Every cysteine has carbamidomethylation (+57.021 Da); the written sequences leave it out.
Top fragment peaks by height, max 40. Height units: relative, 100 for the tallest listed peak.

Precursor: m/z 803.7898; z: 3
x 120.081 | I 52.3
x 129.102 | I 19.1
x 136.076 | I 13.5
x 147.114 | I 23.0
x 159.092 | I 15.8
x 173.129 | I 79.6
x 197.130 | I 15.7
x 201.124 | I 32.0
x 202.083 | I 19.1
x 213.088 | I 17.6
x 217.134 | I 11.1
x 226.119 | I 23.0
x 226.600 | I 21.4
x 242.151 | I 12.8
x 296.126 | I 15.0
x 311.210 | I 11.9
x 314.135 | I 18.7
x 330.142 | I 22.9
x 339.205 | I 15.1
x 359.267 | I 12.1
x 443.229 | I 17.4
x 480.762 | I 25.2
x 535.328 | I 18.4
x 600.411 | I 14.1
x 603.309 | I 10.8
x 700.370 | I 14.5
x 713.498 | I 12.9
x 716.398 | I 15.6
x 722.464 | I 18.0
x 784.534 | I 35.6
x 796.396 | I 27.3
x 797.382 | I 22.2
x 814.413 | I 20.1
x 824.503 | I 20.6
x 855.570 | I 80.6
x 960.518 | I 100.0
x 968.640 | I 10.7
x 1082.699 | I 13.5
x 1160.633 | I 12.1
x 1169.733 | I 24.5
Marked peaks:
| m/z | ion |
|---|---|
| 147.114 | y1 |
| 359.267 | y3 |
| 600.411 | y5 |
| 713.498 | y6 |
| 784.534 | y7 |
| 855.570 | y8 |
| 1082.699 | y10 |
| 1169.733 | y11 |
| 202.083 | b2 |
| 330.142 | b3 |
| 443.229 | b4 |
| 814.413 | b8 |
| 129.102 | y1-H2O |
| 796.396 | b8-H2O |
| 797.382 | b8-NH3 |
| 296.126 | int. PDT-H2O |
| 314.135 | int. PDT |
Peptide: NSQLGNSIPDTISNIAALLQVLK
Reliability: high, 99%
Modified residues: none
Elemental formula: C105H181N29O35
Precursor error: +8.3 ppm
Matched intensity: 41%
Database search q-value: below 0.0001

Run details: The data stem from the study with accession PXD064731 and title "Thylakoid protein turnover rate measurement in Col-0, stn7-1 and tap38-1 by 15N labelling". Species of origin: Arabidopsis thaliana. Sample conditions: strain: Col-0; genotype: wild type; treatment: 15N metabolic labelling. Enzymatic digestion was performed using trypsin. The measurements used Orbitrap Exploris 240 as the mass spectrometer and HCD for fragmentation.